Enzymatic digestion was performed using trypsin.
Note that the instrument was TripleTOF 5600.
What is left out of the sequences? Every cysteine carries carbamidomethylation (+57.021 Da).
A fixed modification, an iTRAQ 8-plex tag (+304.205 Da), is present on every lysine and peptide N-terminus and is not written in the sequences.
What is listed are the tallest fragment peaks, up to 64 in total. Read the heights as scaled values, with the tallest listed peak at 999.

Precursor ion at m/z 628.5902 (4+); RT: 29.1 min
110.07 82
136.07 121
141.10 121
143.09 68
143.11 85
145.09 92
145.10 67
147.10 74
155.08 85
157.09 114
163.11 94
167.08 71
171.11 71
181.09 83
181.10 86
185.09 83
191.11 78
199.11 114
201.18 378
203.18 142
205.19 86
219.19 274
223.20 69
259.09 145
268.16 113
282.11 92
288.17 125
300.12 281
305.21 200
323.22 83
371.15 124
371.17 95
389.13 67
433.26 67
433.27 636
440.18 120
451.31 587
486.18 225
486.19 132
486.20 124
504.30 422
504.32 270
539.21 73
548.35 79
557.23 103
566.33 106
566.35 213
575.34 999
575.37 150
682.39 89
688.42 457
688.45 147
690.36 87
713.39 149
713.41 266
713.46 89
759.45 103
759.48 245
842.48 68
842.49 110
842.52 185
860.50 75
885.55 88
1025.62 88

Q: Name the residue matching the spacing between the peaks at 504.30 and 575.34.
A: The spacing of 71.04 matches alanine (A), whose residue mass is 71.04.

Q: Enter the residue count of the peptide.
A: Residues: 19.

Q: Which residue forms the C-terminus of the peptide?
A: Lysine (K)

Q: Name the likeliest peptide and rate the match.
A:
1. QAALATAPSDADAPTIFDK - 0.99

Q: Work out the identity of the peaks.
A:
| m/z | ion |
|---|---|
| 171.11 | internal-PT-CO |
| 199.11 | internal-PT |
| 282.11 | internal-PSD-H2O |
| 300.12 | internal-PSD |
| 389.13 | internal-SDAD |
| 433.27 | b1 |
| 451.31 | y1 |
| 504.30 | b2 |
| 548.35 | y2-H2O |
| 566.35 | y2 |
| 575.34 | b3 |
| 688.42 | b4 |
| 690.36 | y10-NH3 2+ |
| 713.41 | y3 |
| 759.48 | b5 |
| 842.49 | b6-H2O |
| 860.50 | b6 |

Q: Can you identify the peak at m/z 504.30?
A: The peak at m/z 504.30 is assigned to b2, which represents the first 2 residues (QA), charge 1+.

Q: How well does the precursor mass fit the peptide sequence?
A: We calculate m/z 628.5942, so the error is -6.4 ppm.

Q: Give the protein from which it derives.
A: HIT domain-containing protein (Ahy_A07g034535, A0A445CC42), residues 45 to 63 (not unique: other genes encoding it, 1).

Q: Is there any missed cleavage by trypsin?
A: None present.